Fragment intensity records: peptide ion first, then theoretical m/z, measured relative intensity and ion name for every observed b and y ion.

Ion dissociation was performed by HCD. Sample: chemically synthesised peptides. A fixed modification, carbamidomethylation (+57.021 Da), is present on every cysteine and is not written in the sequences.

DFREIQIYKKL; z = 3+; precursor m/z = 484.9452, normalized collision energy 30
{132.102, 21} [y1+]
{260.197, 72} [y2+]
{263.103, 7} [b2+]
{274.627, 13} [b4++]
{276.181, 17} [y4++]
{331.169, 12} [b5++]
{332.723, 14} [y5++]
{388.292, 35} [y3+]
{395.198, 27} [b6++]
{396.753, 6} [y6++]
{419.204, 10} [b3+]
{451.740, 4} [b7++]
{453.295, 4} [y7++]
{548.246, 85} [b4+]
{551.355, 80} [y4+]
{595.866, 11} [y9++]
{661.330, 100} [b5+]
{664.439, 55} [y5+]
{669.401, 3} [y10++]
{789.389, 64} [b6+]
{792.498, 10} [y6+]
{902.473, 14} [b7+]
{1065.536, 8} [b8+]
{1193.631, 3} [b9+]

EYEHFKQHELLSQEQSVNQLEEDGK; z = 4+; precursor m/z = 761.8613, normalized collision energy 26
{147.113, 4} [y1+]
{204.134, 22} [y2+]
{319.161, 12} [y3+]
{409.698, 4} [y7++]
{448.204, 22} [y4+]
{466.720, 12} [y8++]
{516.254, 5} [y9++]
{557.271, 4} [b13+++]
{559.770, 3} [y10++]
{577.246, 41} [y5+]
{600.285, 17} [b14+++]
{614.773, 4} [b9++]
{642.971, 12} [b15+++]
{671.315, 13} [b10++]
{671.982, 19} [b16+++]
{690.330, 51} [y6+]
{706.283, 4} [b5+]
{727.857, 33} [b11++]
{737.689, 5} [y19+++]
{743.019, 4} [b18+++]
{771.373, 17} [b12++]
{780.387, 10} [y20+++]
{785.705, 9} [b19+++]
{818.389, 28} [y7+]
{834.378, 3} [b6+]
{835.402, 41} [b13++]
{899.923, 37} [b14++]
{908.950, 5} [y16++]
{932.432, 100} [y8+]
{963.953, 24} [b15++]
{1007.469, 26} [b16++]
{1031.500, 24} [y9+]
{1057.003, 12} [b17++]
{1106.030, 4} [y19++]
{1114.024, 3} [b18++]
{1118.532, 27} [y10+]
{1178.054, 5} [b19++]
{1246.591, 4} [y11+]
{1454.706, 4} [b11+]

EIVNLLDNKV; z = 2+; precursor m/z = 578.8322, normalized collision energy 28
{118.086, 4} [y1+]
{243.134, 63} [b2+]
{246.181, 12} [y2+]
{342.202, 12} [b3+]
{351.213, 2} [y6++]
{360.224, 28} [y3+]
{408.235, 3} [y7++]
{456.245, 18} [b4+]
{457.769, 8} [y8++]
{475.251, 57} [y4+]
{569.329, 14} [b5+]
{588.335, 79} [y5+]
{682.413, 3} [b6+]
{701.419, 43} [y6+]
{797.440, 10} [b7+]
{815.462, 100} [y7+]
{914.531, 97} [y8+]
{1027.615, 2} [y9+]
{1039.578, 1} [b9+]

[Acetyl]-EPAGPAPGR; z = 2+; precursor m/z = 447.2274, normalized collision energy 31
{175.119, 4} [y1+]
{249.145, 6} [y5++]
{269.113, 8} [b2+]
{277.656, 6} [y6++]
{329.193, 12} [y3+]
{340.150, 2} [b3+]
{361.701, 98} [y8++]
{400.230, 5} [y4+]
{497.283, 41} [y5+]
{554.305, 100} [y6+]
{625.342, 49} [y7+]
{722.394, 15} [y8+]

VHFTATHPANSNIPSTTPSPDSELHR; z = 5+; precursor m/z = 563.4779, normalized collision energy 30
{175.119, 11} [y1+]
{237.135, 68} [b2+]
{312.178, 8} [y2+]
{321.172, 2} [y5++]
{384.203, 19} [b3+]
{397.701, 2} [b7++]
{425.262, 11} [y3+]
{427.212, 43} [y7++]
{470.728, 8} [y8++]
{475.232, 28} [y13+++]
{481.746, 6} [b9++]
{485.251, 2} [b4+]
{519.254, 48} [y9++]
{538.767, 18} [b10++]
{569.778, 14} [y10++]
{582.283, 26} [b11++]
{625.311, 17} [b18+++]
{639.305, 100} [b12++]
{641.337, 20} [y5+]
{657.336, 3} [b6+]
{663.818, 11} [y12++]
{695.847, 16} [b13++]
{712.344, 45} [y13++]
{756.363, 10} [y6+]
{794.394, 11} [b7+]
{853.416, 48} [y7+]
{940.448, 16} [y8+]
{1037.501, 69} [y9+]
{1138.549, 4} [y10+]
{1277.602, 3} [b12+]
{1326.628, 3} [y12+]

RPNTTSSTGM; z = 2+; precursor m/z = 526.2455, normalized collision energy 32
{150.058, 100} [y1+]
{207.080, 92} [y2+]
{254.161, 10} [b2+]
{308.127, 14} [y3+]
{368.204, 4} [b3+]
{395.159, 3} [y4+]
{469.252, 11} [b4+]
{482.192, 8} [y5+]
{570.299, 27} [b5+]
{657.331, 52} [b6+]
{744.363, 52} [b7+]
{845.411, 81} [b8+]
{902.433, 86} [b9+]

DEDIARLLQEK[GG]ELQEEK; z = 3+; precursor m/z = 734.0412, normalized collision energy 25
{147.113, 19} [y1+]
{245.077, 33} [b2+]
{276.155, 17} [y2+]
{360.104, 40} [b3+]
{405.198, 17} [y3+]
{407.209, 7} [b7++]
{473.188, 8} [b4+]
{509.264, 18} [y7++]
{533.257, 17} [y4+]
{573.786, 9} [y8++]
{637.815, 11} [y9++]
{646.341, 20} [y5+]
{700.326, 14} [b6+]
{713.370, 7} [b11++]
{775.383, 31} [y6+]
{777.892, 13} [b12++]
{813.410, 17} [b7+]
{864.468, 69} [y13++]
{921.010, 25} [y14++]
{926.494, 39} [b8+]
{962.984, 9} [b15++]
{978.523, 100} [y15++]
{1017.521, 15} [y7+]
{1054.553, 22} [b9+]
{1146.564, 19} [y8+]
{1183.595, 17} [b10+]

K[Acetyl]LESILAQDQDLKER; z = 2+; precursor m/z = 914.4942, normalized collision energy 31
{175.119, 9} [y1+]
{284.197, 55} [b2+]
{304.162, 9} [y2+]
{413.239, 35} [b3+]
{432.257, 10} [y3+]
{500.271, 23} [b4+]
{545.341, 26} [y4+]
{608.320, 7} [y10++]
{613.356, 6} [b5+]
{660.367, 6} [y5+]
{708.378, 3} [y12++]
{726.440, 3} [b6+]
{772.899, 10} [y13++]
{788.426, 28} [y6+]
{829.441, 3} [y14++]
{903.453, 24} [y7+]
{1031.512, 41} [y8+]
{1102.549, 94} [y9+]
{1215.633, 100} [y10+]
{1328.717, 20} [y11+]
{1415.749, 41} [y12+]
{1544.792, 37} [y13+]
{1657.875, 6} [y14+]

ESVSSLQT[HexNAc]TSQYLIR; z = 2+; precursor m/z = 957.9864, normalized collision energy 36
{175.119, 100} [y1+]
{217.082, 53} [b2+]
{288.203, 33} [y2+]
{316.150, 24} [b3+]
{401.287, 40} [y3+]
{564.350, 53} [y4+]
{692.409, 23} [y5+]
{779.441, 74} [y6+]
{880.489, 98} [y7+]
{1184.616, 45} [y8+]
{1312.674, 47} [y9+]
{1425.758, 11} [y10+]
{1512.790, 10} [y11+]

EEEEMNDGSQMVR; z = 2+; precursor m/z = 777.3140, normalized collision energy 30
{175.119, 30} [y1+]
{259.092, 60} [b2+]
{274.187, 10} [y2+]
{388.135, 17} [b3+]
{405.228, 26} [y3+]
{517.178, 6} [b4+]
{533.286, 19} [y4+]
{620.318, 14} [y5+]
{677.340, 71} [y6+]
{792.367, 56} [y7+]
{906.410, 100} [y8+]
{1037.450, 82} [y9+]
{1166.493, 42} [y10+]
{1295.536, 30} [y11+]

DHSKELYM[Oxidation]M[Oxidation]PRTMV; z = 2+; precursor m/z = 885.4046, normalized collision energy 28
{253.093, 100} [b2+]
{340.125, 34} [b3+]
{468.220, 22} [b4+]
{597.263, 22} [b5+]
{603.328, 17} [y5+]
{710.347, 30} [b6+]
{715.846, 7} [y11++]
{750.364, 15} [y6+]
{759.362, 34} [y12++]
{827.891, 66} [y13++]
{873.410, 17} [b7+]
{897.399, 24} [y7+]
{1060.462, 30} [y8+]
{1173.547, 27} [y9+]
{1302.589, 22} [y10+]
{1430.684, 9} [y11+]
{1517.716, 6} [y12+]